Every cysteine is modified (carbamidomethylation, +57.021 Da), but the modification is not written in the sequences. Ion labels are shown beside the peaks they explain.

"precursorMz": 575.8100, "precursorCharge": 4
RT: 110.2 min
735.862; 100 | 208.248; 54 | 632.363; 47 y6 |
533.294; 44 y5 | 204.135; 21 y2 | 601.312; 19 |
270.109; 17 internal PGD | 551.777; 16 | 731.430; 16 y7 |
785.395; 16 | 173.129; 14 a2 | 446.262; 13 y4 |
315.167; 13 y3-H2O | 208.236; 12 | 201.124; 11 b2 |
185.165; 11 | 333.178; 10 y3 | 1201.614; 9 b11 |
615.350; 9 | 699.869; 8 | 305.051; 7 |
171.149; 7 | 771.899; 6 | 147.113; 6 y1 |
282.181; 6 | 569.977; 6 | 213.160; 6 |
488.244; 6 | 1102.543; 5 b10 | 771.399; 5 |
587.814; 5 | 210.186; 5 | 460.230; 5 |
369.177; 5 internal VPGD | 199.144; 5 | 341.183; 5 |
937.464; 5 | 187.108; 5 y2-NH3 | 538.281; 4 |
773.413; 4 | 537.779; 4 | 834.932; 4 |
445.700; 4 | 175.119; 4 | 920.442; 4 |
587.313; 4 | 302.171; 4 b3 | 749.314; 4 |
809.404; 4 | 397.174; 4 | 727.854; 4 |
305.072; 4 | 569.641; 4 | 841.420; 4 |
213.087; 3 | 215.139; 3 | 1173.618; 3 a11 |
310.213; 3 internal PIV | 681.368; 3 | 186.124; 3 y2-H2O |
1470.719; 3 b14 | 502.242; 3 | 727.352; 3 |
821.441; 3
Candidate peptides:
1) SLTIQPDPIVVPGDVVVSLEGK with a calcium ion in place of two protons (+37.947 Da); the site is not settled 90%
From protein: Ganglioside GM2 activator (Gm2a, Q60648); Taxon: Mus musculus

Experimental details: The sample originates from Mus musculus. Conditions of this sample: material: cerebrospinal fluid. The digestion used trypsin. The mass spectrometer used was Q Exactive HF, with HCD as the fragmentation method.